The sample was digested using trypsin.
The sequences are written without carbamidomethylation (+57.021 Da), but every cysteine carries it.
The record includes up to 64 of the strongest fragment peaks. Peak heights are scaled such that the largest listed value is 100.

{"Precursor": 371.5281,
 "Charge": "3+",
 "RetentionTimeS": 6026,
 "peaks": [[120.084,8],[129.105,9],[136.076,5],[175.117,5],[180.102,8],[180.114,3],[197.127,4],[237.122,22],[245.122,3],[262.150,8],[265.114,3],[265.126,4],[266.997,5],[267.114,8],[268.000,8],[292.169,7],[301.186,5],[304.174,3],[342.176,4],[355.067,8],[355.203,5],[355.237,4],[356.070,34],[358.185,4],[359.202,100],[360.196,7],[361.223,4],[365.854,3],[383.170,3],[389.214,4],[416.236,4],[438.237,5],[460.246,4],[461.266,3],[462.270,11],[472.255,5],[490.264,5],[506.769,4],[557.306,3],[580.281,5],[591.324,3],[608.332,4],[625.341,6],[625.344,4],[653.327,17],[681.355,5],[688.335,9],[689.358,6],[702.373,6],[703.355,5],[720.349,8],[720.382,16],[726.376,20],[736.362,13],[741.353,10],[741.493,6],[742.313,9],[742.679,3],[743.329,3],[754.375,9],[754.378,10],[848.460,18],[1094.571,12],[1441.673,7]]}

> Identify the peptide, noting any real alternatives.
TYKPYTPSR
Confidence in the match: high
Alternative assignments: none close

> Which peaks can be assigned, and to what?
136.076,immonium Y
175.117,y1
237.122,a2
245.122,y2-17
262.150,y2
265.114,b2
342.176,y3-17
359.202,y3
365.854,precursor-17^3+
389.214,internal YKP
460.246,y4
462.270,a4
472.255,b4-18
490.264,b4
653.327,b5
726.376,a6
736.362,b6-18
754.378,b6
848.460,y7

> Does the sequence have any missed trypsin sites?
Zero.